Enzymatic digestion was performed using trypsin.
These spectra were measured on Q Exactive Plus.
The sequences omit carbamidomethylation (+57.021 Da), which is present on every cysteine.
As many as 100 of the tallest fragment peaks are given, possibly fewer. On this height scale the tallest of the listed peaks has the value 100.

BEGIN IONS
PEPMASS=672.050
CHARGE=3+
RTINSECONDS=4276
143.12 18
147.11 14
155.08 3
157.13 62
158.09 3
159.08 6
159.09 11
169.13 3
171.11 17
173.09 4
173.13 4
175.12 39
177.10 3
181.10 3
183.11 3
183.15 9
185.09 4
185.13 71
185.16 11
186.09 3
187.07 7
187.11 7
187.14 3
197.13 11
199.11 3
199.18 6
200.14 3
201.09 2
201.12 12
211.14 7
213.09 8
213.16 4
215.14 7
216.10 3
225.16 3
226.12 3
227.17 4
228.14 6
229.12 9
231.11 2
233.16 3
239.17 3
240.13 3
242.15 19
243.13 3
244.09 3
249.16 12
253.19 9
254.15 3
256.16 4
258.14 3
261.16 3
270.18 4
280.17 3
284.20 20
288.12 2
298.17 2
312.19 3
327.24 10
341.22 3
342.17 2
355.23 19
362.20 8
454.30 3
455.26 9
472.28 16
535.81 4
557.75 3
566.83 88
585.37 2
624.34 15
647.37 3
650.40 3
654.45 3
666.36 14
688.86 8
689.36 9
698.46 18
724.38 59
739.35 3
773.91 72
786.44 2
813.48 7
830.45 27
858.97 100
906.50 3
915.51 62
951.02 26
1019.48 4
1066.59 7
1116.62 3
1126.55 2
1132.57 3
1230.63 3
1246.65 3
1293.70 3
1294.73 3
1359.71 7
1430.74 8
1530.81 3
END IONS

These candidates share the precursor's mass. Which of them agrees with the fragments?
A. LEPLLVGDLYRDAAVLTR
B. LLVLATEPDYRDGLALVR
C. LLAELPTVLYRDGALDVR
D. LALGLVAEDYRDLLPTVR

It's D: LALGLVAEDYRDLLPTVR. A count of matched b and y ions gives 3 for A, 3 for B, 5 for C and 16 for D.

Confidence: firm, 99%
Peak annotations: 143.12 internal LG-CO, 157.13 a2, 158.09 y1-NH3, 171.11 internal LG, 173.09 internal AE-CO, 173.13 internal TV-CO, 175.12 y1, 181.10 internal PT-H2O, 183.11 internal TV-H2O, 183.15 internal LP-CO, 185.13 b2, 185.16 internal LV-CO, 199.11 internal PT, 199.18 internal LL-CO, 201.09 internal AE, 201.12 internal TV, 211.14 internal LP, 213.16 internal LV, 227.17 internal LL, 228.14 y4-NH3(2+), 229.12 internal DL, 242.15 internal ALG, 270.18 internal GLV, 280.17 internal PTV-H2O, 284.20 internal LGL, 298.17 internal PTV, 312.19 internal LPT, 327.24 a4, 341.22 y6-NH3(2+), 355.23 b4, 455.26 y4-NH3, 472.28 y4, 566.83 y9(2+), 585.37 y5, 624.34 y10(2+), 688.86 y11(2+), 689.36 y11(2+)+i, 698.46 y6, 724.38 y12(2+), 773.91 y13(2+), 813.48 y7, 830.45 y14(2+), 858.97 y15(2+), 906.50 y16-H2O(2+), 915.51 y16(2+), 951.02 y17(2+)